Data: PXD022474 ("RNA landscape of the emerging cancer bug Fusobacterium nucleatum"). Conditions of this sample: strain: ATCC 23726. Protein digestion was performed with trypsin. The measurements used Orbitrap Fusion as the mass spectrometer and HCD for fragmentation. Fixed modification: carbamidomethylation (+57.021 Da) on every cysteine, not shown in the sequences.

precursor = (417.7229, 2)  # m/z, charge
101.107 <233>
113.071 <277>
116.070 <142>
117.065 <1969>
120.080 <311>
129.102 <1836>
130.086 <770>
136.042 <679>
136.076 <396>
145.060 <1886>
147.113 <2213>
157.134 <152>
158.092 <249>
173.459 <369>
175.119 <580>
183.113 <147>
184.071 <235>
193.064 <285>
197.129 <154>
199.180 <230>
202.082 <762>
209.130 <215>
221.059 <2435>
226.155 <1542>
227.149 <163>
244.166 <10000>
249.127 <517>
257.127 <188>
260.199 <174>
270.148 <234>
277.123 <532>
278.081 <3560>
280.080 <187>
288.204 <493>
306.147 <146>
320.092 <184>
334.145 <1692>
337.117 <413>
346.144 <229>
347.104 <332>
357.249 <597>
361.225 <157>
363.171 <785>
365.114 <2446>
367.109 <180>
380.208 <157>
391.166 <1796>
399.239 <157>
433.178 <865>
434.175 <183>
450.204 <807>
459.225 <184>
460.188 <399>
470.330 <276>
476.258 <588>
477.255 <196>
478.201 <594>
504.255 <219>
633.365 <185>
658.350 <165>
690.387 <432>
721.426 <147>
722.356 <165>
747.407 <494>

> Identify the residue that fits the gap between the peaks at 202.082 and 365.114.
A difference of 163.032 is observed; it matches methionine (M) with dioxidation, residue mass 163.030.

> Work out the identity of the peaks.
| m/z | ion |
|---|---|
| 147.113 | y1 |
| 244.166 | y2 |
| 357.249 | y3 |
| 470.330 | y4 |
| 633.365 | y5 |
| 690.387 | y6 |
| 747.407 | y7 |
| 145.060 | b2 |
| 202.082 | b3 |
| 365.114 | b4 |
| 478.201 | b5 |
| 129.102 | y1-H2O |
| 130.086 | y1-NH3 |
| 226.155 | y2-H2O |
| 184.071 | b3-H2O |
| 347.104 | b4-H2O |
| 460.188 | b5-H2O |
| 117.065 | a2 |
| 337.117 | a4 |
| 450.204 | a5 |
| 193.064 | int. GM[Dioxidation]-CO |
| 221.059 | int. GM[Dioxidation] |
| 249.127 | int. M[Dioxidation]L-CO |
| 277.123 | int. M[Dioxidation]L |
| 278.081 | int. GGM[Dioxidation] |
| 334.145 | int. GM[Dioxidation]L |
| 391.166 | int. GGM[Dioxidation]L |
| 101.107 | Imm-K |

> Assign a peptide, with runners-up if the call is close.
SGGM[Dioxidation]LIPK (probable, 90%)

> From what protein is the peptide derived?
UDP-N-acetylglucosamine 4,6-dehydratase (pseB, D5RFG3), residues 300 to 307.

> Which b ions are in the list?
b2, b3, b4 and b5.

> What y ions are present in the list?
y1, y2, y3, y4, y5, y6 and y7.

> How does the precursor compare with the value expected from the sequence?
theoretical_mz=417.7231; error=-0.5 ppm.